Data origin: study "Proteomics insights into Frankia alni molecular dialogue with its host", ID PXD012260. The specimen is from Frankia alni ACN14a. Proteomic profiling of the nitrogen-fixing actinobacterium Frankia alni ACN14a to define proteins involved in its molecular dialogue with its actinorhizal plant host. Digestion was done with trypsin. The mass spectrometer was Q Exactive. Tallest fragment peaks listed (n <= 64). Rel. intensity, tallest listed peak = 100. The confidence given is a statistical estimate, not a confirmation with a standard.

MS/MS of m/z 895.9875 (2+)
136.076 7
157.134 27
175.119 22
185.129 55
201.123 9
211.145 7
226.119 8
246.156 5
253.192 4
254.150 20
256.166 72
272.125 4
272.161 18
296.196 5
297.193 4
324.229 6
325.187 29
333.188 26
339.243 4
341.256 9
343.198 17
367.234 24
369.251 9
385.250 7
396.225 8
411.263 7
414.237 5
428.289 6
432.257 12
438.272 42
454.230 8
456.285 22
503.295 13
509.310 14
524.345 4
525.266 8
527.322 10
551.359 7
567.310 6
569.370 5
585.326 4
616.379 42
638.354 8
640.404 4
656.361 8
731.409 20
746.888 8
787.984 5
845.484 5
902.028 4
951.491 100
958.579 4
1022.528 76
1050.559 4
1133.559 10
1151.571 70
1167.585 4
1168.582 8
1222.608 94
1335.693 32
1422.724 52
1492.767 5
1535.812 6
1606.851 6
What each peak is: [(175.119, "y1"), (246.156, "y2"), (333.188, "y3"), (432.257, "y4"), (503.295, "y5"), (616.379, "y6"), (731.409, "y7"), (951.491, "y9"), (1022.528, "y10"), (1151.571, "y11"), (1222.608, "y12"), (1335.693, "y13"), (1422.724, "y14"), (1535.812, "y15"), (1606.851, "y16"), (185.129, "b2"), (256.166, "b3"), (369.251, "b4"), (456.285, "b5"), (569.370, "b6"), (640.404, "b7"), (1133.559, "y11-H2O"), (438.272, "b5-H2O"), (551.359, "b6-H2O"), (157.134, "a2"), (341.256, "a4"), (428.289, "a5"), (201.123, "internal LS"), (254.150, "internal ALS-H2O"), (272.125, "internal AEA"), (272.161, "internal ALS"), (136.076, "imm(Y)")]
Possible identities: {"AIALSLAEAGYDLAVSAR": "very strong"}
Mods: none; Formula: C79H131N21O26; Precursor mass error: +1.7 ppm; Matched intensity: 78%; Bonds covered: 15 of 17; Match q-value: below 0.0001; Protein's organism: Frankia alni; Measured neutral mass: 1789.960 Da; Residues the ladder does not order: A1-I2, G10-Y11